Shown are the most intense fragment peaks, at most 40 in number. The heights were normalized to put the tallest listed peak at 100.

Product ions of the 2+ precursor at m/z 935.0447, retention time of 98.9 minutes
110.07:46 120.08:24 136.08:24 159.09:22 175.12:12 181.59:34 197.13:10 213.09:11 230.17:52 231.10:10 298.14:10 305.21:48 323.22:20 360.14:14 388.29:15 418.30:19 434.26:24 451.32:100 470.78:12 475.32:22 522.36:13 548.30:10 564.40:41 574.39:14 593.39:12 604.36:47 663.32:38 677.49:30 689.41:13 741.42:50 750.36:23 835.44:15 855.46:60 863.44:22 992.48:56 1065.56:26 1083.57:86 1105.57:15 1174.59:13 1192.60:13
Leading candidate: (+304.21)-ENDSLEISLIK(+304.21)
Estimated probability: 99%
Theoretical neutral mass: 1868.0752 Da | Precursor mass error: -0.2 ppm | Share of listed intensity explained: 40% | Backbone bonds with an ion: 10 of 10 | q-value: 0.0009 | Source protein: NudC domain-containing protein 1 (Nudcd1, Q6PIP5) | Taxon: Mus musculus | Measured neutral mass: 1868.075 Da | Order taken from the database: none
Fragment ions: 305.21 = whole tag, 434.26 = b1, 451.32 = y1, 548.30 = b2, 564.40 = y2, 663.32 = b3, 677.49 = y3, 750.36 = b4, 835.44 = a5, 863.44 = b5, 992.48 = b6, 1105.57 = b7, 1174.59 = b8-H2O, 1192.60 = b8

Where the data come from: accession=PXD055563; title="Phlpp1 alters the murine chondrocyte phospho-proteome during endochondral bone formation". The origin of the sample is Mus musculus. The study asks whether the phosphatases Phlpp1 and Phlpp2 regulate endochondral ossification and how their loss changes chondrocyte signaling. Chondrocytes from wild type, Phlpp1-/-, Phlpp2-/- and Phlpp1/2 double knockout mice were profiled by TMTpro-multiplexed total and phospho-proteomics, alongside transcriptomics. Recorded for this sample: material: chondrocytes; extract: total protein (unenriched); fraction: 12. enzyme=trypsin. MS used: Orbitrap Fusion Lumos.